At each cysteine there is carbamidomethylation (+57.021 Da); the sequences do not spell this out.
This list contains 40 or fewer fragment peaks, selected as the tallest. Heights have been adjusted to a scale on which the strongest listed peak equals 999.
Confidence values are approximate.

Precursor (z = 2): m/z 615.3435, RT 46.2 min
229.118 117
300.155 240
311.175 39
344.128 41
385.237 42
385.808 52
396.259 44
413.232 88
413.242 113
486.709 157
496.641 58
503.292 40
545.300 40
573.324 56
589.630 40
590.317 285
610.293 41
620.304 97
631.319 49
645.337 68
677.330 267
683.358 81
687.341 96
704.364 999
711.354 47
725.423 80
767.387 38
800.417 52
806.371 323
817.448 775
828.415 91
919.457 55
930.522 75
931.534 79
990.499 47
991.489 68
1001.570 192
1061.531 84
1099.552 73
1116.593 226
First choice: IDALLNSSQIR, probability 0.99
Modifications: none | Monoisotopic mass: 1228.6776 Da | Matched intensity: 60% | Bonds covered: 7 of 10 | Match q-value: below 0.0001 | Taxon: Bos taurus | Residues the ladder does not order: S8-R11
Ions assigned:
229.118 117 b2
300.155 240 b3
311.175 39 none
344.128 41 none
385.237 42 none
385.808 52 none
396.259 44 none
413.232 88 none
413.242 113 b4
486.709 157 none
496.641 58 none
503.292 40 y4
545.300 40 none
573.324 56 none
589.630 40 none
590.317 285 y5
610.293 41 none
620.304 97 none
631.319 49 none
645.337 68 none
677.330 267 none
683.358 81 none
687.341 96 y6-17
704.364 999 y6
711.354 47 none
725.423 80 none
767.387 38 none
800.417 52 y7-17
806.371 323 none
817.448 775 y7
828.415 91 none
919.457 55 none
930.522 75 y8
931.534 79 y8 M+1
990.499 47 none
991.489 68 none
1001.570 192 y9
1061.531 84 none
1099.552 73 none
1116.593 226 y10

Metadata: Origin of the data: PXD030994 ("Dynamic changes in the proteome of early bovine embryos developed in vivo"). The analysed material came from Bos taurus. Experimental condition: strain: Holstein (donor dams); material: pooled embryos; setting: developed in vivo; time: 8-12 cell stage. Protein digestion was performed with trypsin. The mass spectrometer was timsTOF Pro.